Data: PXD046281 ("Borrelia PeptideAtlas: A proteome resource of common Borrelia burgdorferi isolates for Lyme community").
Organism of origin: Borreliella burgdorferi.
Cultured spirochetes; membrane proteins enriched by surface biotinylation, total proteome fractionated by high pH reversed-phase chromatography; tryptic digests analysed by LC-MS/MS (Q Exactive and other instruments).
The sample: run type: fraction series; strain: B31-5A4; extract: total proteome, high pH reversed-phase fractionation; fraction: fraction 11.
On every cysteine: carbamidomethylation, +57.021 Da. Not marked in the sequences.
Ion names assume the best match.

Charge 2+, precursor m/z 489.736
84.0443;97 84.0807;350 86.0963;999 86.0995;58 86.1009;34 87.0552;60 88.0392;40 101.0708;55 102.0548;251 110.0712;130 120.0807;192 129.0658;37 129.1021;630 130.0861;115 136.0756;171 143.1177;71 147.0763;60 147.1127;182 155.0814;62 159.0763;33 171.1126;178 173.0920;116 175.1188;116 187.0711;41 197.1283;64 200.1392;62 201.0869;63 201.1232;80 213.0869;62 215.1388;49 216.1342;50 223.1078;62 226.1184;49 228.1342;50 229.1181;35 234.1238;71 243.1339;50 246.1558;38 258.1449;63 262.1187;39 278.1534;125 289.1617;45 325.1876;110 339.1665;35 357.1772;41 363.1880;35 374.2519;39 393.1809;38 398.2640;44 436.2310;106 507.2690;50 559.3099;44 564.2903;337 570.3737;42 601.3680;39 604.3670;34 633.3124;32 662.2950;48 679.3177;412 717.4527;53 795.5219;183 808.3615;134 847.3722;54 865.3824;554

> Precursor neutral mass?
M = (m/z − 1.00728) × 2 = 977.457 Da.

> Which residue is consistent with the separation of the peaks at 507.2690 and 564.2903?
The gap comes to 57.0213. The residue that fits is glycine (G), residue mass 57.0215.

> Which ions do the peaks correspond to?
175.1188 [y1], 289.1617 [y2], 436.2310 [y3], 507.2690 [y4], 564.2903 [y5], 679.3177 [y6], 808.3615 [y7], 865.3824 [y8], 171.1126 [b2], 662.2950 [y6-NH3], 847.3722 [y8-H2O], 143.1177 [a2], 101.0708 [int GA-CO], 129.0658 [int GA], 159.0763 [int GE-CO], 187.0711 [int GE], 234.1238 [int FN-CO], 262.1187 [int FN], 84.0443 [imm. E-H2O], 86.0963 [imm. L/I], 87.0552 [imm. N], 102.0548 [imm. E], 120.0807 [imm. F]

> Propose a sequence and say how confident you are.
IGEN[Deamidated]GAFNR [almost certain, 99%]

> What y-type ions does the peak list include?
y1, y2, y3, y4, y5, y6, y7 and y8.

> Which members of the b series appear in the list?
b2.

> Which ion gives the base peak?
Identity of m/z 86.0963: imm. L/I - the immonium ion of leucine or isoleucine.

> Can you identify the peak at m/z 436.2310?
mz=436.2310; ion=y3; description=the last 3 residues (FNR), charge 1+